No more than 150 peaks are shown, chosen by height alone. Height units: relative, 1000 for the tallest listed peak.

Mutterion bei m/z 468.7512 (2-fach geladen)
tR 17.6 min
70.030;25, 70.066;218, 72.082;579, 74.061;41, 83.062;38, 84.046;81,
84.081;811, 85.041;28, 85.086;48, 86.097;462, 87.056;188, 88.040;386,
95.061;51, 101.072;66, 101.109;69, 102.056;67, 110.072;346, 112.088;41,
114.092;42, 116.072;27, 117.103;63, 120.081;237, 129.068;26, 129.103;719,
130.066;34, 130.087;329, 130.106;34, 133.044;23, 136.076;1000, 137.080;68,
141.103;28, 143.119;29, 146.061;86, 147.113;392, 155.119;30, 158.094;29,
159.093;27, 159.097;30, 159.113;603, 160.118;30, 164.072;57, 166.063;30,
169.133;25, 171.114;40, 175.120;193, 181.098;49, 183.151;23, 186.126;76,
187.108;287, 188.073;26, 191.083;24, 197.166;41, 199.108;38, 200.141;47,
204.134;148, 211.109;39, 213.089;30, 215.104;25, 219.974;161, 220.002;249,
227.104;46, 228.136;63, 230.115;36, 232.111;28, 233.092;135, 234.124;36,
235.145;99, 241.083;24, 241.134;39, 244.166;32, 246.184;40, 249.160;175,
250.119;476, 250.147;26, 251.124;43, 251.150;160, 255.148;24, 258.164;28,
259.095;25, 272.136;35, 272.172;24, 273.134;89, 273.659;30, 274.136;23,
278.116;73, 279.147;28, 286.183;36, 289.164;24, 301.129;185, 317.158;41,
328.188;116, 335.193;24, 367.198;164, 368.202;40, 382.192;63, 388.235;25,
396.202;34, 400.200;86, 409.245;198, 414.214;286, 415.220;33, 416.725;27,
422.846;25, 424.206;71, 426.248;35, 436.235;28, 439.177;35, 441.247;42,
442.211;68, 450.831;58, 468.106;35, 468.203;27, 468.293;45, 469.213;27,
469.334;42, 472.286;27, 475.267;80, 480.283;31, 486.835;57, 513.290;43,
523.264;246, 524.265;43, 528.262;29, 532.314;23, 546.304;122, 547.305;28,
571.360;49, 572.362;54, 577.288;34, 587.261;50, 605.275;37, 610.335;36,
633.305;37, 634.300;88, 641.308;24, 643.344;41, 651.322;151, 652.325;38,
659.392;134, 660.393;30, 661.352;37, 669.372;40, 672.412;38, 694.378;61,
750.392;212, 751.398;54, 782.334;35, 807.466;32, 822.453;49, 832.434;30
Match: NYLHYVK
Certainty: near certain, 99%
Modified residues: none
Chemical formula: C45H65N11O11
Precursor error: +1.4 ppm
Explained intensity: 45%
Protein's organism: Plasmodium falciparum
Measured neutral mass: 935.488 Da
Order not fixed by the main ion series: none
Identified fragments: 72.082: imm V; 84.081: imm K-NH3; 85.086: imm K-NH3 isotope; 86.097: imm L/I; 87.056: a1; 101.109: imm K; 110.072: imm H; 129.103: y1-H2O; 130.087: y1-NH3; 130.106: y1-H2O isotope; 136.076: imm Y; 137.080: imm Y isotope; 147.113: y1; 246.184: y2; 250.119: a2; 251.124: a2 isotope; 273.659: y4²⁺; 278.116: b2; 400.200: int(HYV); 409.245: y3; 414.214: int(YLH); 415.220: int(YLH) isotope; 528.262: b4; 546.304: y4; 547.305: y4 isotope; 659.392: y5; 660.393: y5 isotope; 822.453: y6

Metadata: The sample was taken from Plasmodium falciparum 3D7. The sample: material: asexual blood-stage parasites (saponin-isolated); genotype: PfCullin-2-cDDHA knock-in (HA-tagged); treatment: bait PfCullin-2-HA; extract: anti-HA immunoprecipitate. The proteins had been digested by trypsin. Instrument: Q Exactive HF, HCD.